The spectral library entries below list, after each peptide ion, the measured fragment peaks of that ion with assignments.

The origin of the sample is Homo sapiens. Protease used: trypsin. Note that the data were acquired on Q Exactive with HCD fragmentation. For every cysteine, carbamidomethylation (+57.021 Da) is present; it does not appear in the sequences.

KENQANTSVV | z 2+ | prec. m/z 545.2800
(110.071 : 0.12)
(118.086 : 0.20) y(1)
(129.102 : 0.34)
(133.043 : 0.07)
(136.076 : 0.06)
(136.331 : 0.04)
(147.112 : 0.08)
(153.065 : 0.05)
(165.069 : 0.07)
(175.119 : 0.23)
(187.108 : 0.04)
(208.177 : 0.04)
(216.080 : 0.38)
(217.155 : 0.16) y(2)
(253.166 : 0.05)
(264.084 : 0.14)
(273.135 : 0.06)
(284.103 : 0.09)
(288.203 : 0.10)
(292.078 : 0.08)
(301.130 : 0.27)
(303.882 : 0.07)
(375.116 : 0.06)
(382.135 : 0.11)
(384.685 : 0.10) b(7)-H2O^2
(393.690 : 0.08) b(7)^2
(399.235 : 0.22)
(406.186 : 0.06)
(410.190 : 0.11)
(410.683 : 0.13)
(416.297 : 0.46)
(417.245 : 1.00)
(419.196 : 0.23)
(419.692 : 0.10)
(428.201 : 0.11) b(8)-H2O^2
(430.172 : 0.06)
(439.113 : 0.07)
(452.224 : 0.10)
(500.247 : 0.07) b(4)
(510.304 : 0.07)
(527.330 : 0.24)
(528.277 : 0.07)
(528.316 : 0.13)
(571.282 : 0.16) b(5)
(580.282 : 0.11)
(651.320 : 0.30)
(652.314 : 0.10)
(653.308 : 0.07)
(655.367 : 0.06)
(685.325 : 0.11) b(6)
(734.356 : 0.39)
(768.360 : 0.10) b(7)-H2O
(769.353 : 0.06) b(7)-NH3
(781.368 : 0.06)
(786.374 : 0.09) b(7)
(798.355 : 0.21)
(838.369 : 0.12)
(839.362 : 0.07)
(846.409 : 0.07)
(855.393 : 0.41) b(8)-H2O
(865.401 : 0.06)
(873.403 : 0.29) b(8)
(954.463 : 0.08) b(9)-H2O
(972.474 : 0.09) b(9)
Chance of being right: 0.99

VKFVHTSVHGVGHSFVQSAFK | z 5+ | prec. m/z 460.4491
(101.071 : 0.13) Imm-Q
(102.055 : 0.13)
(110.071 : 0.78) Imm-H
(120.081 : 1.00) Imm-F
(129.102 : 0.94) y(1)-H2O
(130.086 : 0.21) y(1)-NH3
(136.076 : 0.05)
(147.113 : 0.29) y(1)
(167.093 : 0.05)
(186.123 : 0.04)
(207.113 : 0.08)
(219.149 : 0.10)
(228.134 : 0.05) internal VQ
(228.146 : 0.16)
(228.170 : 0.06) b(2)
(237.134 : 0.08) internal VH
(258.145 : 0.10)
(294.181 : 0.16) y(2)
(347.192 : 0.10)
(365.218 : 0.06) y(3)
(374.240 : 0.07)
(384.203 : 0.05) internal FVH
(394.214 : 0.04)
(398.718 : 0.04)
(398.967 : 0.05)
(420.230 : 0.06)
(426.246 : 0.06)
(452.250 : 0.19) y(4)
(454.240 : 0.21)
(462.585 : 0.09) b(13)^3
(467.247 : 0.07)
(475.921 : 0.05)
(476.257 : 0.10)
(485.590 : 0.11)
(491.596 : 0.06) b(14)^3
(492.263 : 0.07)
(528.601 : 0.07)
(563.281 : 0.17)
(565.281 : 0.05)
(565.792 : 0.07)
(580.307 : 0.17) y(5)
(587.336 : 0.07)
(609.311 : 0.20)
(614.302 : 0.07)
(623.315 : 0.07) y(12)-H2O^2
(624.844 : 0.05) b(12)^2
(632.325 : 0.05) y(12)^2
(644.340 : 0.05)
(644.848 : 0.09)
(650.349 : 0.06)
(658.845 : 0.16)
(661.351 : 0.05)
(679.376 : 0.19) y(6)
(694.388 : 0.07)
(700.856 : 0.04) y(13)^2
(710.363 : 0.05)
(727.884 : 0.05) b(14)-H2O^2
(728.385 : 0.05) b(14)-H2O^2 M+1
(775.390 : 0.04)
(792.406 : 0.07)
(810.418 : 0.04) b(15)^2
(823.446 : 0.05)
(826.445 : 0.05) y(7)
(913.475 : 0.06) y(8)
Chance of being right: 0.99

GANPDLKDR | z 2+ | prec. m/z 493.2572
(101.071 : 0.19) a(2)
(102.055 : 0.01)
(110.071 : 0.04)
(129.066 : 0.21) b(2)
(129.102 : 0.12)
(130.086 : 0.04)
(143.118 : 0.01)
(147.113 : 0.05)
(157.097 : 0.03)
(175.119 : 0.26) y(1)
(185.092 : 0.04) internal PD-CO
(186.087 : 0.04) internal AN
(195.076 : 0.02)
(195.086 : 0.01)
(198.087 : 0.04)
(209.164 : 0.03)
(212.103 : 0.02) internal NP
(213.087 : 0.11) internal PD
(226.082 : 0.03) b(3)-NH3
(242.186 : 0.01) internal LK
(243.109 : 0.11) b(3)
(266.165 : 0.01) y(4)^2
(288.203 : 0.29)
(290.146 : 0.09) y(2)
(303.874 : 0.01)
(310.103 : 0.01)
(323.680 : 0.05) y(5)^2
(326.170 : 0.02) internal PDL
(363.200 : 0.06) y(6)-H2O^2
(372.205 : 0.82) y(6)^2
(398.203 : 0.08)
(406.716 : 0.02)
(411.708 : 0.06)
(418.240 : 0.11) y(3)
(420.222 : 0.01) y(7)-H2O^2
(420.713 : 0.11) y(7)-NH3^2
(429.227 : 0.19) y(7)^2
(437.249 : 0.01)
(449.772 : 0.04)
(456.735 : 0.01)
(463.212 : 0.01)
(463.772 : 0.01)
(464.744 : 0.02) y(8)^2
(470.232 : 0.03)
(475.738 : 0.04)
(485.277 : 0.05)
(529.335 : 0.03)
(531.324 : 0.36) y(4)
(569.291 : 0.01) internal PDLKD
(612.309 : 0.01)
(622.393 : 0.01)
(628.342 : 0.02) y(5)-H2O
(646.351 : 0.23) y(5)
(651.277 : 0.01)
(682.350 : 0.01)
(699.376 : 0.29)
(725.392 : 0.03) y(6)-H2O
(726.381 : 0.05) y(6)-NH3
(743.403 : 1.00) y(6)
(744.478 : 0.01)
(801.484 : 0.03)
(812.422 : 0.01)
(840.418 : 0.06) y(7)-NH3
(857.448 : 0.08) y(7)
Chance of being right: 0.99